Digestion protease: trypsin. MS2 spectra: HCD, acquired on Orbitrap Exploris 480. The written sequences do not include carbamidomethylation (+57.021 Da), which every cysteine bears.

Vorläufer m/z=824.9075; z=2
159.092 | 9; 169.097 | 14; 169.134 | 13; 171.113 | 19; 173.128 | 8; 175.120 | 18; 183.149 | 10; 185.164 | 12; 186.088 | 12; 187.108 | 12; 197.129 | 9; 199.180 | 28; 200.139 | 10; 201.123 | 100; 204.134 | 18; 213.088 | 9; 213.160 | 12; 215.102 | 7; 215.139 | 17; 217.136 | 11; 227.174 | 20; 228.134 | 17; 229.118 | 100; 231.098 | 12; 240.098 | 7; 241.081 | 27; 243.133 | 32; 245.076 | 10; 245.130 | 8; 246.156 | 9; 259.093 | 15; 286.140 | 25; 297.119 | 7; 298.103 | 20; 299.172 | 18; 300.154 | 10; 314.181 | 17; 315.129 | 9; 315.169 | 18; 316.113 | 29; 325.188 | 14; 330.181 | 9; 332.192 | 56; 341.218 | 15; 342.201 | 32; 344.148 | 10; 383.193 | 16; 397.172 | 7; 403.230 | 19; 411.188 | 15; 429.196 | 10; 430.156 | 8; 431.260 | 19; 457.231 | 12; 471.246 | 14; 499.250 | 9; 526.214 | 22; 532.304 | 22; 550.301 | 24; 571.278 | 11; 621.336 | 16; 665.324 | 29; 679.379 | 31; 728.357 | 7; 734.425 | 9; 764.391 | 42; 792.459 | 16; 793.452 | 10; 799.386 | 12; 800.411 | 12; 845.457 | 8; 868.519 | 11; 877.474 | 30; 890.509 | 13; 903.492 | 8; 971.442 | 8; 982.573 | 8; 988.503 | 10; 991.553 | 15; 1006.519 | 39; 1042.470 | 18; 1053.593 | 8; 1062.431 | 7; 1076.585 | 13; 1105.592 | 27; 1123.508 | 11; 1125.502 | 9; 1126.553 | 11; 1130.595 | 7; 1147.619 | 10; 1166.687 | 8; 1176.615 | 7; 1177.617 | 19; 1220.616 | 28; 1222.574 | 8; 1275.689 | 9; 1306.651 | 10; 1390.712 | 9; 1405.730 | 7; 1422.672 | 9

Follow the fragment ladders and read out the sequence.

The precursor appears at m/z 824.9075 with charge 2+; its neutral mass is 1647.800 Da.

From a start of water plus a proton (19.018), the y ions read from the C-terminal end:
y? 332.192: +313.174 = an open gap
y? 403.230: +71.038 = A
y? 550.301: +147.071 = F
y? 665.324: +115.023 = D
y? 764.391: +99.067 = V
y? 877.474: +113.083 = L/I
y? 1006.519: +129.045 = E
y? 1105.592: +99.073 = V
y? 1220.616: +115.024 = D
y? 1390.712: +170.096 = a gap consistent with A + V, or G + L/I
Remainder from the last y ion to MH+: 258.10 = maybe E + E

Stepping through the b ions from the N-terminus, beginning from a proton (1.007):
b2 259.093: +258.086 = maybe E + E
b3 316.113: +57.020 = G
b4 429.196: +113.083 = L/I

Putting the steps together: [258.086 Da]GLDVELVDFA[313.174 Da]. This is not a full sequence. Mass does not tell L from I, so L stands for either.

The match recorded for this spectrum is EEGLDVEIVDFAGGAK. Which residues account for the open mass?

258.086 Da is EE, whose residues add up to 258.085.
313.174 Da is GGAK, whose residues add up to 313.175.
Calculated mass 1647.799 Da; observed 1647.800 Da.

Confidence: 0.99
Assigned peaks: 332.19 -> y4; 403.23 -> y5; 550.30 -> y6; 665.32 -> y7; 764.39 -> y8; 877.47 -> y9; 1006.52 -> y10; 1105.59 -> y11; 1220.62 -> y12; 1390.71 -> y14; 259.09 -> b2; 316.11 -> b3; 429.20 -> b4; 200.14 -> y2-H2O; 201.12 -> y2-NH3; 314.18 -> y4-H2O; 315.17 -> y4-NH3; 988.50 -> y10-H2O; 241.08 -> b2-H2O; 298.10 -> b3-H2O; 411.19 -> b4-H2O; 526.21 -> b5-H2O; 231.10 -> a2; 186.09 -> AGG internal; 286.14 -> GLD internal; 300.15 -> EGL internal; 342.20 -> VEI internal; 457.23 -> LDVE internal